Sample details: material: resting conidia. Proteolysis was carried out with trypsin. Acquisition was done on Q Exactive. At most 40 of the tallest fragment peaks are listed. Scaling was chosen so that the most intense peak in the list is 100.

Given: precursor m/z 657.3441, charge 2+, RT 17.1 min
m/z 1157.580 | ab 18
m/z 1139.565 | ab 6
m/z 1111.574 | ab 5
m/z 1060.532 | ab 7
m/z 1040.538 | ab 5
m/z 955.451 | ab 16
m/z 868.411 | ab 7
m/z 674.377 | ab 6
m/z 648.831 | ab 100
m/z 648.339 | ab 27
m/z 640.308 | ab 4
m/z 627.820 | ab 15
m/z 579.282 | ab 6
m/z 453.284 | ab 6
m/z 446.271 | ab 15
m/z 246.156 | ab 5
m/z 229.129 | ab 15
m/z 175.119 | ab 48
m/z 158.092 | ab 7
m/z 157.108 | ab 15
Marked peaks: y1 = 175.119, y2 = 246.156, y4 = 446.271, y6 = 674.377, y9 = 1060.532, y10 = 1157.580, y10++ = 579.282, b5 = 640.308, b7 = 868.411, b8 = 955.451, b10 = 1139.565, y1-H2O = 157.108, y1-NH3 = 158.092, y2-NH3 = 229.129, a10 = 1111.574, prec-H2O++ = 648.339, prec-NH3++ = 648.831
Leading candidate: RPQEEVESIAR, probability 99%
Modifications: none | Mass error: +0.1 ppm | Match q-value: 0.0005 | Protein: Conidiation-specific protein (Con-10), putative (AFUA_6G03210, Q4WD20) | Residues: 13-23 | Termini: one end was not made by the enzyme